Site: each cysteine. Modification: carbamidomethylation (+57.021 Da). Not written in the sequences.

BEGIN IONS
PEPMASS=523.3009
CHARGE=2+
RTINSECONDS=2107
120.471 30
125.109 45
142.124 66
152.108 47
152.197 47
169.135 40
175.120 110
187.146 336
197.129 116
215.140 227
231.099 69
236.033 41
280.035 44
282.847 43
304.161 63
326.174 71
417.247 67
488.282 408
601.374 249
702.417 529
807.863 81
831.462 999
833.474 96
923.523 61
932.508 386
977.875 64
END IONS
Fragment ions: 175.12: y1 | 187.15: a2 | 197.13: b2-H2O | 215.14: b2 | 231.10: int(TQ(deam)) | 304.16: y2 | 326.17: b3-H2O | 417.25: y3 | 488.28: y4 | 601.37: y5 | 702.42: y6 | 831.46: y7 | 932.51: y8
Top candidate: LTQ(deam)TLAIER [0.99]
Mods: deamidation on Q3 | Elemental formula: C45H80N12O16 | Calculated monoisotopic mass: 1044.5815 Da | Matched intensity: 84% | Backbone bonds with an ion: 8 of 8 | From protein: Septin-1 (SEPTIN1, Q8WYJ6) | Protein positions: 68-76 | Species: Homo sapiens

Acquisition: The sample was sourced from Homo sapiens. The digest was prepared with trypsin. Fragmentation was carried out by HCD.